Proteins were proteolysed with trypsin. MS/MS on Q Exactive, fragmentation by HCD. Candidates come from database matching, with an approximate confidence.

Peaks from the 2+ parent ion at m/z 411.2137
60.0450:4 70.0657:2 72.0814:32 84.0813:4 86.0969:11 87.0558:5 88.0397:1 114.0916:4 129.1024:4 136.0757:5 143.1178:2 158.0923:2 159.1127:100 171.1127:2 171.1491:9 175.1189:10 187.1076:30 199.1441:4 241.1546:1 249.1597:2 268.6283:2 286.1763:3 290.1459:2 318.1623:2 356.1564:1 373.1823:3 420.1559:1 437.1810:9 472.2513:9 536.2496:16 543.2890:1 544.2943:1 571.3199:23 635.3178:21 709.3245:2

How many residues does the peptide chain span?
Its length is 7 residues.

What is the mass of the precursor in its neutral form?
It comes to 820.413 Da, via (m/z − 1.00728) × 2.

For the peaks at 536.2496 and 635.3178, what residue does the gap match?
The residue mass of valine (V) is 99.0684, which matches the gap of 99.0682.

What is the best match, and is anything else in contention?
  SVVVM(+15.99)DR (confident, 99%)

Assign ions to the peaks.
a1 at 60.0450; imm. V at 72.0814; imm. D at 88.0397; y1-NH3 at 158.0923; a2 at 159.1127; int VV-CO at 171.1491; y1 at 175.1189; b2 at 187.1076; int VV at 199.1441; y4^2+ at 268.6283; b3 at 286.1763; y2 at 290.1459; y5^2+ at 318.1623; y3-CH4SO at 373.1823; y3-NH3 at 420.1559; y3 at 437.1810; y4-CH4SO at 472.2513; y4 at 536.2496; y5-CH4SO at 571.3199; y5 at 635.3178

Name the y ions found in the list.
y1, y2, y3, y4 and y5.